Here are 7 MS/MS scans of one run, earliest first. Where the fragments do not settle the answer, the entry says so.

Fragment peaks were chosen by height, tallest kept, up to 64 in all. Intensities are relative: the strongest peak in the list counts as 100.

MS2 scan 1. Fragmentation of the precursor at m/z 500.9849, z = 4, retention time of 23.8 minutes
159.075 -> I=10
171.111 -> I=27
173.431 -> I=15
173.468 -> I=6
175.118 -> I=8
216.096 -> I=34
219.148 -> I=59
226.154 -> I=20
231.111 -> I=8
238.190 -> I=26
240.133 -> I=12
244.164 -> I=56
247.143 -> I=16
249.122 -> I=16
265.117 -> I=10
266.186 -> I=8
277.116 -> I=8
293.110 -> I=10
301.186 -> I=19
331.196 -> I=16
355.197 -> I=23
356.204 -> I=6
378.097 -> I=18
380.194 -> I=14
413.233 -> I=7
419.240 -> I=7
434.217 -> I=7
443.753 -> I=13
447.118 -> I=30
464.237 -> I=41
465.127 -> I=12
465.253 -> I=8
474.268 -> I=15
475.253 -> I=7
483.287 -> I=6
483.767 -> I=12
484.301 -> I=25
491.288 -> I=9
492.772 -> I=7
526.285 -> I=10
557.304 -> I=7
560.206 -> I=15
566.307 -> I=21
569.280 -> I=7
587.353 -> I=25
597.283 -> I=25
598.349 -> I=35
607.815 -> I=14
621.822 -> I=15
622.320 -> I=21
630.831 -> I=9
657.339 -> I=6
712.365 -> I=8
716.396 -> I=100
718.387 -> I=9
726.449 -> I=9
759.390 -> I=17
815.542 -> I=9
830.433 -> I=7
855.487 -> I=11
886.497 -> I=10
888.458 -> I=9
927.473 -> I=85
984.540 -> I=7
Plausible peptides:
* DDM[Oxidation]SIYEFEEKPKEPK [99%]
Ion assignments: y2-H2O at 226.154; y2 at 244.164; y3-H2O at 355.197; b3 at 378.097; y7-H2O²⁺ at 419.240; b4-H2O at 447.118; b4 at 465.127; y4-H2O at 483.287; y8-H2O²⁺ at 483.767; y8²⁺ at 492.772; y9-H2O²⁺ at 557.304; b5-H2O at 560.206; y9²⁺ at 566.307; y5 at 598.349; y10-H2O²⁺ at 621.822; y10-NH3²⁺ at 622.320; y10²⁺ at 630.831; y11²⁺ at 712.365; y6 at 726.449; y7 at 855.487; y8 at 984.540

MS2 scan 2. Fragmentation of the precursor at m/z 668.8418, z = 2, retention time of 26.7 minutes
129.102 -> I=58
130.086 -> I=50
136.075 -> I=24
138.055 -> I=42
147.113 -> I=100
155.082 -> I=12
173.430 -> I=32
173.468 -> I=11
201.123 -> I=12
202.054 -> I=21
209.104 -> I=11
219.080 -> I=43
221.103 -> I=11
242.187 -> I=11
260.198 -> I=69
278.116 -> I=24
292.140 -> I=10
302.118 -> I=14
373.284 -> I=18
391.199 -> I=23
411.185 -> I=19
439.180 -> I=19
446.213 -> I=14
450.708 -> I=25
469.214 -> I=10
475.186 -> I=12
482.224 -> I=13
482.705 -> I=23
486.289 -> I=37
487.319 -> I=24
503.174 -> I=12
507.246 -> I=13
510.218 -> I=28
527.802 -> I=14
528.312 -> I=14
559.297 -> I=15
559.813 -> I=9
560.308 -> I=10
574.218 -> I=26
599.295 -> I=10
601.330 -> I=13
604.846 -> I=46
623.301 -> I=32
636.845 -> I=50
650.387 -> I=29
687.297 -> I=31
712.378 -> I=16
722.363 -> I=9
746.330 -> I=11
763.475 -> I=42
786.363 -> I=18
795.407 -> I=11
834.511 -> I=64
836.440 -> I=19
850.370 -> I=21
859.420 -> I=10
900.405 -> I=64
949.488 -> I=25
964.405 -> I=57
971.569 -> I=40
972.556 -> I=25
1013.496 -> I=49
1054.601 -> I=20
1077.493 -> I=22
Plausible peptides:
* AM[Oxidation]M[Oxidation]HALYNLLK [99%]
Ion assignments: y1-H2O at 129.102; y1-NH3 at 130.086; immonium Y at 136.075; y1 at 147.113; b2-CH4SO at 155.082; internal-HA at 209.104; b2 at 219.080; y2-H2O at 242.187; y2 at 260.198; internal-YN at 278.116; b3-CH4SO at 302.118; y3 at 373.284; internal-LYN at 391.199; b4-CH4SO at 439.180; b8²⁺ at 482.705; y8²⁺ at 486.289; y4 at 487.319; b4 at 503.174; b5-CH4SO at 510.218; y9²⁺ at 559.813; b5 at 574.218; b6-CH4SO at 623.301; p-CH4SO²⁺ at 636.845; y5 at 650.387; b6 at 687.297; y6 at 763.475; b7-CH4SO at 786.363; y7 at 834.511; b7 at 850.370; b8-CH4SO at 900.405; b8 at 964.405; y8 at 971.569; b9-CH4SO at 1013.496; y9-CH4SO at 1054.601; b9 at 1077.493

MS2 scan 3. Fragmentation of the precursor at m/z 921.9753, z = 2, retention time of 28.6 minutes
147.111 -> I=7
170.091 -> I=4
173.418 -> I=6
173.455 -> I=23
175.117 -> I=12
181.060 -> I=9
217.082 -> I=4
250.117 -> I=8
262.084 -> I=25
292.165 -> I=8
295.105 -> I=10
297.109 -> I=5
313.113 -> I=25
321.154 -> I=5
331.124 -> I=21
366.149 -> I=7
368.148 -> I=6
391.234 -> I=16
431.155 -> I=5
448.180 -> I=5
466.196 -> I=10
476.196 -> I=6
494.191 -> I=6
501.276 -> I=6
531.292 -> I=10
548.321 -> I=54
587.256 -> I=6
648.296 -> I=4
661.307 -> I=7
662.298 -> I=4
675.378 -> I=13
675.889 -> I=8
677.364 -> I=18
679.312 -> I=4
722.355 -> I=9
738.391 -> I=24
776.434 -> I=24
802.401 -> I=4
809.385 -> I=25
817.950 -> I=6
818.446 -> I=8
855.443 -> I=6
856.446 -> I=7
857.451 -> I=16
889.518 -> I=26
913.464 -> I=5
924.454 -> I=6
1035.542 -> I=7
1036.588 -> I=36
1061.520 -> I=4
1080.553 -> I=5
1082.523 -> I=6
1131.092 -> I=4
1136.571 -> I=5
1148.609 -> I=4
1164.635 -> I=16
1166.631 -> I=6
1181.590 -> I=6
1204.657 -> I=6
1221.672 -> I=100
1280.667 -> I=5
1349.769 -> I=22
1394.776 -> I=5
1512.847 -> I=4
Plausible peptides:
* ESNYKGQFIVEPLYR [99%]
Ion assignments: y1 at 175.117; b2 at 217.082; internal-YK at 292.165; b3-H2O at 313.113; y2-NH3 at 321.154; b3 at 331.124; a4 at 466.196; b4 at 494.191; y4-NH3 at 531.292; y4 at 548.321; y11²⁺ at 675.378; y5 at 677.364; b6 at 679.312; y6 at 776.434; y14²⁺ at 857.451; y7 at 889.518; p-NH3²⁺ at 913.464; y8 at 1036.588; y9 at 1164.635; y10-NH3 at 1204.657; y10 at 1221.672; y11 at 1349.769; y12 at 1512.847

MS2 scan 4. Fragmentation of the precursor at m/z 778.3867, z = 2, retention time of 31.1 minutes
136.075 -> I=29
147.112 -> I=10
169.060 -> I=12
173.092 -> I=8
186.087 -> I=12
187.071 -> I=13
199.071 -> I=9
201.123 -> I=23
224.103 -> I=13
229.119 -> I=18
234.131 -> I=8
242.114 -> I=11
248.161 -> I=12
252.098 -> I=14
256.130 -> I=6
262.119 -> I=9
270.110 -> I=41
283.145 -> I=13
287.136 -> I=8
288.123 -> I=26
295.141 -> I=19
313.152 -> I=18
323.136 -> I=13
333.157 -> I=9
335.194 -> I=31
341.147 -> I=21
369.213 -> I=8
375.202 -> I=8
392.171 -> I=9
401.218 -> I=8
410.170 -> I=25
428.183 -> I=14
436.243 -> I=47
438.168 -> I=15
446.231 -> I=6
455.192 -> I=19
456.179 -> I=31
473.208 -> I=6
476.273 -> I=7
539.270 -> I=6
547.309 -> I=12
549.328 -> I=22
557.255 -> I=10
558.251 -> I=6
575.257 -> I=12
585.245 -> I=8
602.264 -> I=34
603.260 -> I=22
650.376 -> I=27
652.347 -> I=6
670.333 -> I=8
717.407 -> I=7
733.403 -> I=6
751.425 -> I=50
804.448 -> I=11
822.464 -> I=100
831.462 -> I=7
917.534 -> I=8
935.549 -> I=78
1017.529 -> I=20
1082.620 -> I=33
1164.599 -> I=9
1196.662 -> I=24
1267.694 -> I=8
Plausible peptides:
* EVYFGENGLAELSK [90%]
Ion assignments: immonium Y at 136.075; y1 at 147.112; a2 at 201.123; b2 at 229.119; y4 at 476.273; y5 at 547.309; y7 at 717.407; y8 at 831.462; y10 at 1017.529; y11 at 1164.599
Looks chimeric with: EGTANFLATTLTSTK/2 at m/z 777.91, with b2 at 187.071; y2 at 248.161; y3 at 335.194; y4 at 436.243; y5 at 549.328; y6 at 650.376; y7 at 751.425; y11 at 1196.662; y12 at 1267.694

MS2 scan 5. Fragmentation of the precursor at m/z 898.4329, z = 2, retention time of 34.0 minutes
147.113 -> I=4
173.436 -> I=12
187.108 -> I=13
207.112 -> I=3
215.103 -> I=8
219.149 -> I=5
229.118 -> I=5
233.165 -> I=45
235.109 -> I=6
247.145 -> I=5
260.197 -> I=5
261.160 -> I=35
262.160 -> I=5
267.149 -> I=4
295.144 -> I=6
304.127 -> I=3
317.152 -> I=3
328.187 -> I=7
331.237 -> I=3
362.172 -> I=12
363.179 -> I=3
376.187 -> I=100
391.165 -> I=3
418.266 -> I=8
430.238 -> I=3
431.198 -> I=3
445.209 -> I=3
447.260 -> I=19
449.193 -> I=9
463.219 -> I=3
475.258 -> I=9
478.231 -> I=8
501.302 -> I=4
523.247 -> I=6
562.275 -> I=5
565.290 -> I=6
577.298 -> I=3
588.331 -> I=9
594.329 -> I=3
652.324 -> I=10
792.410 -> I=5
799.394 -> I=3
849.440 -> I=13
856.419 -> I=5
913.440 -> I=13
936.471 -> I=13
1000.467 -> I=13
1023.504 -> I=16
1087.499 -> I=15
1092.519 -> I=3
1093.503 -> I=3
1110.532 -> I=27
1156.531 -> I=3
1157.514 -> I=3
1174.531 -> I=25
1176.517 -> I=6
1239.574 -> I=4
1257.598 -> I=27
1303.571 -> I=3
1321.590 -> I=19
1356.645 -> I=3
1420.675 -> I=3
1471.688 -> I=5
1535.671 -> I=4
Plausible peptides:
* FLDVFSSSGGFSM[Oxidation]SALK [99%]
Ion assignments: y1 at 147.113; internal-DV-CO at 187.108; internal-FS-CO at 207.112; internal-DV at 215.103; internal-LD at 229.118; a2 at 233.165; internal-FS at 235.109; y2 at 260.197; b2 at 261.160; internal-LDV at 328.187; y3 at 331.237; internal-DVF at 362.172; b3 at 376.187; y4 at 418.266; a4 at 447.260; b4 at 475.258; y5-CH4SO at 501.302; y5 at 565.290; y6-CH4SO at 588.331; y6 at 652.324; y7 at 799.394; y9-CH4SO at 849.440; y8 at 856.419; y9 at 913.440; y10-CH4SO at 936.471; y10 at 1000.467; y11-CH4SO at 1023.504; y11 at 1087.499; y12-CH4SO at 1110.532; y12-H2O at 1156.531; y12-NH3 at 1157.514; y12 at 1174.531; y13-CH4SO at 1257.598; y13 at 1321.590; y14 at 1420.675

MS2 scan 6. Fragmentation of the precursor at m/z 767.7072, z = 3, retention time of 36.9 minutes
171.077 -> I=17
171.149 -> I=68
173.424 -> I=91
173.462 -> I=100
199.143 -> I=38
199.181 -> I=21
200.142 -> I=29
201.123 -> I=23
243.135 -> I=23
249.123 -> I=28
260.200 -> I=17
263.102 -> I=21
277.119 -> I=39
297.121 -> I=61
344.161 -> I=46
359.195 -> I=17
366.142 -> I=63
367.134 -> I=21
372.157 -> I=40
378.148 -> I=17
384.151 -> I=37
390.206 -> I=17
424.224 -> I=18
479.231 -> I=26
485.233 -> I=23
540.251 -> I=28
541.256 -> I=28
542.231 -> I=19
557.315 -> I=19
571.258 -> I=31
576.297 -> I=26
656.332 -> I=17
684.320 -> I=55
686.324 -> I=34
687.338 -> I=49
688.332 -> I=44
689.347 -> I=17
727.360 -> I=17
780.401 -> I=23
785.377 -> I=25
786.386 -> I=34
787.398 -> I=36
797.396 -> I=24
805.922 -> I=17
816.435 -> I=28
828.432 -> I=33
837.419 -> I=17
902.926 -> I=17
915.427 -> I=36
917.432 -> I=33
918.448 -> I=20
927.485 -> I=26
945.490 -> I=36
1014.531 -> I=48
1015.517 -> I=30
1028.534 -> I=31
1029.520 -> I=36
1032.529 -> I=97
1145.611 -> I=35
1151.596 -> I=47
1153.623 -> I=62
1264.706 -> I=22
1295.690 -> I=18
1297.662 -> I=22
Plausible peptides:
* [Gln->pyro-Glu]-QGQSLMM[Oxidation]YVIHSVAEHTTAAK [80%]
* [Gln->pyro-Glu]-QGQSLM[Oxidation]MYVIHSVAEHTTAAK [10%]
These differ only in where the modification sits.
Ion assignments, assuming the first: y2-H2O at 200.142; y2-NH3 at 201.123; b3 at 297.121; b4-H2O at 366.142; b4 at 384.151; b5-H2O at 479.231; y11²⁺ at 576.297; y8 at 828.432; y15²⁺ at 837.419; y16²⁺ at 902.926; y9 at 927.485; y10 at 1014.531; y11 at 1151.596

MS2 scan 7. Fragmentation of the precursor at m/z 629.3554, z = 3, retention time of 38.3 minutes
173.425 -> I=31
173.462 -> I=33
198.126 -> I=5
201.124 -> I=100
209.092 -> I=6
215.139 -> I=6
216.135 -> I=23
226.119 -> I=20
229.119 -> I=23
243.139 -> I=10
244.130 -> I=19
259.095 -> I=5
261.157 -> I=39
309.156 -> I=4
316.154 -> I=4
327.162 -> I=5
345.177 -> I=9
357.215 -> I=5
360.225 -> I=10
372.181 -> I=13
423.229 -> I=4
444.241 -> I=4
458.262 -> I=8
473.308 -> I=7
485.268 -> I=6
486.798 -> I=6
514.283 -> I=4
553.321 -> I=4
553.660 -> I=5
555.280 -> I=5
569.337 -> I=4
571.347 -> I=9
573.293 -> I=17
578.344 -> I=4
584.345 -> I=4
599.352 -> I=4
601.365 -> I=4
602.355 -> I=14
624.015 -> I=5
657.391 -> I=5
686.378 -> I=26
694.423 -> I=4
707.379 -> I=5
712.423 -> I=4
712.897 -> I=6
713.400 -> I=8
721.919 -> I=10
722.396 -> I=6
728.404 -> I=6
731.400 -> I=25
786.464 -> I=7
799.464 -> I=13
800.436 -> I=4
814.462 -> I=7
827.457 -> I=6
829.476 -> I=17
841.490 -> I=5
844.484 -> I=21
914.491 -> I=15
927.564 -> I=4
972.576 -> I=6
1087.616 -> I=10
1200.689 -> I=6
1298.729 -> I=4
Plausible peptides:
* DISKEIIDKLEELVNK [99%]
Ion assignments: internal-SK-H2O at 198.126; a2 at 201.124; internal-SK at 216.135; b2 at 229.119; y2-NH3 at 244.130; internal-EE at 259.095; y2 at 261.157; b3 at 316.154; internal-SKE at 345.177; internal-IDK at 357.215; y3 at 360.225; internal-LEE at 372.181; b4 at 444.241; internal-ISKE at 458.262; y4 at 473.308; y8²⁺ at 486.798; y14³⁺ at 553.321; y14³⁺ isotope at 553.660; b5-H2O at 555.280; b10-H2O²⁺ at 569.337; b5 at 573.293; b10²⁺ at 578.344; y5-H2O at 584.345; y5 at 602.355; y11²⁺ at 657.391; b6 at 686.378; b12²⁺ at 707.379; y12-H2O²⁺ at 712.897; y12-NH3²⁺ at 713.400; y12²⁺ at 721.919; y6 at 731.400; b7 at 799.464; y7-NH3 at 827.457; y14²⁺ at 829.476; y7 at 844.484; b8 at 914.491; y8 at 972.576; y9 at 1087.616; y10 at 1200.689

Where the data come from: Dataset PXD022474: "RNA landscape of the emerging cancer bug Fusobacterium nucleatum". The sample material stems from Fusobacterium nucleatum subsp. nucleatum ATCC 23726. Peptides were produced with trypsin as the protease. Instrument and fragmentation method: Orbitrap Fusion, HCD.